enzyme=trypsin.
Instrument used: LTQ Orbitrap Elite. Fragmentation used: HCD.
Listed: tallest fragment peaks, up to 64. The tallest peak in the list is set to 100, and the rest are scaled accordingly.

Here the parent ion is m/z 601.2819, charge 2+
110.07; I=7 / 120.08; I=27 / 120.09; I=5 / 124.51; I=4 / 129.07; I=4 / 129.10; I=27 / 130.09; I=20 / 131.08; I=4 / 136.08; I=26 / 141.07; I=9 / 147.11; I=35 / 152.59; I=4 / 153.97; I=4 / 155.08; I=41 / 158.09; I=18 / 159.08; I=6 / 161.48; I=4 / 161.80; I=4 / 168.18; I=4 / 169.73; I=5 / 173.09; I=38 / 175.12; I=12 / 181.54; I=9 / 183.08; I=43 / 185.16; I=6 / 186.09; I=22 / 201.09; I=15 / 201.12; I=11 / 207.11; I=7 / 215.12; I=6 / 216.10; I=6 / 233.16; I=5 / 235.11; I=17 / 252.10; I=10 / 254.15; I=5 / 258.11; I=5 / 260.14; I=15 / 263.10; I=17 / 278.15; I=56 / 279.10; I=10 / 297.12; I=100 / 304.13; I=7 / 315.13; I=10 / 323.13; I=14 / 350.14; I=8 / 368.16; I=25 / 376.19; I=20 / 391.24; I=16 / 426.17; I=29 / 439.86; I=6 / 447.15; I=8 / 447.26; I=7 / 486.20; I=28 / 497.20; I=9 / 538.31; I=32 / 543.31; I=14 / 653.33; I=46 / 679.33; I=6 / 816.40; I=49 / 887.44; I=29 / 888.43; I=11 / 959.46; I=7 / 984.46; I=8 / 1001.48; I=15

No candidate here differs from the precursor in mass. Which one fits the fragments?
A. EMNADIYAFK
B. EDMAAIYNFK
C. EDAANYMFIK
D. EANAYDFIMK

EANAYDFIMK, option D.

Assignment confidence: 0.99
Ion assignments: b3-H2O+ (297.12); y2+ (278.15); y6+ (816.40); y5+ (653.33); b2-H2O+ (183.08); a2+ (173.09); y1+ (147.11); y4+ (538.31); int. YDF (426.17); y7+ (887.44); y1-H2O+ (129.10); Imm-F (120.08); Imm-Y (136.08); b4-H2O+ (368.16); int. AN (186.09); int. DFI (376.19); y1-NH3+ (130.09); int. AN-CO (158.09); int. AY (235.11); int. DF (263.10); y3+ (391.24); y8+ (1001.48); b2+ (201.09); y2-H2O+ (260.14); b3+ (315.13); int. YD (279.10); int. AYDF (497.20); int. AYD (350.14); y8-NH3+ (984.46); int. AY-CO (207.11)